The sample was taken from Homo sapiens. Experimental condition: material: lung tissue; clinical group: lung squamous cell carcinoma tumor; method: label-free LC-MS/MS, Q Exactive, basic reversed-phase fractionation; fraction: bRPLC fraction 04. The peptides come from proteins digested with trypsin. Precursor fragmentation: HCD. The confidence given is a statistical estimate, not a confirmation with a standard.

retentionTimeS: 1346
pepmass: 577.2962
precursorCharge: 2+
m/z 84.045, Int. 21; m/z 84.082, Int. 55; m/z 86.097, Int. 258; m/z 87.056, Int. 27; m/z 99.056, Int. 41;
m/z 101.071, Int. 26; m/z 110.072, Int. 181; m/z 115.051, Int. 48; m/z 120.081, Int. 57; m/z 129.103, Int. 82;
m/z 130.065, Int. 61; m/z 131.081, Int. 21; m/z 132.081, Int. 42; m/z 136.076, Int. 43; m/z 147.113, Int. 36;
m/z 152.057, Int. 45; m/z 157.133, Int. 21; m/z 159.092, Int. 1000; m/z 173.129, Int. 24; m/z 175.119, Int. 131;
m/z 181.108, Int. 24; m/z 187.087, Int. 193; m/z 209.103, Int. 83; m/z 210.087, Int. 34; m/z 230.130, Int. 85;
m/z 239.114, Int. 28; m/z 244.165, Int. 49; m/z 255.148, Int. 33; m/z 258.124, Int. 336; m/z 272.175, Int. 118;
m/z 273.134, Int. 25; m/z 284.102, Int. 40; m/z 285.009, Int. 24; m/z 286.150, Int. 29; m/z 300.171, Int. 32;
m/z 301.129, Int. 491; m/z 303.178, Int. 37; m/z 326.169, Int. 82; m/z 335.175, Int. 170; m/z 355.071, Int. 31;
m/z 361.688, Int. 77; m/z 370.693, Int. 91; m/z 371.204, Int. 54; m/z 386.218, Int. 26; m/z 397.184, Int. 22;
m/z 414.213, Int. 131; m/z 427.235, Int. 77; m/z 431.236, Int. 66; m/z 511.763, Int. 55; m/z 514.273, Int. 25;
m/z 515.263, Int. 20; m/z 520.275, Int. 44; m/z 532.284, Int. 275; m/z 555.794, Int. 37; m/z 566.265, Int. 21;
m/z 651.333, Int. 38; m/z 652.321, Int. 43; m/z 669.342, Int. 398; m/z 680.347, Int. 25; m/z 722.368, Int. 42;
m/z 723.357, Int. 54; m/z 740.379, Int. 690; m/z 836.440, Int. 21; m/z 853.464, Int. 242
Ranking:
#1 (+43.01)-AWIAHTQQR [0.99]
Monoisotopic mass: 1152.5788 Da; Precursor error: -0.9 ppm; Backbone bonds with an ion: 8 of 8; Source protein: Reticulocalbin-3 (RCN3, Q96D15); Location: 104-112; Species: Homo sapiens; Observed mass: 1152.578 Da
Marked peaks: y1 +R = 175.12, y2 +Q = 303.18, y3 +Q = 431.24, y4 +T = 532.28, y5 +H = 669.34, y5 2+ = 335.18, y6 +A = 740.38, y6 2+ = 370.69, y7 +I = 853.46, y7 2+ = 427.24, y8 2+ +W = 520.28, b1 +(+43.01)-A = 115.05, b2 +W = 301.13, b3 +I = 414.21, b6 +AHT = 723.36, y2-NH3 = 286.15, y4-H2O = 514.27, y4-NH3 = 515.26, y5-H2O = 651.33, y5-NH3 = 652.32, y5-H2O 2+ = 326.17, y6-H2O = 722.37, y6-H2O 2+ = 361.69, y7-NH3 = 836.44, y8-NH3 2+ = 511.76, a1 = 87.06, a2 = 273.13, a3 = 386.22, int(AH-CO) = 181.11, int(AH) = 209.10, int(HT) = 239.11, int(WI-CO) = 272.18, int(WI) = 300.17, int(WIA) = 371.20, imm Q-NH3 = 84.05, imm L/I = 86.10, imm Q = 101.07, imm H = 110.07, imm W = 159.09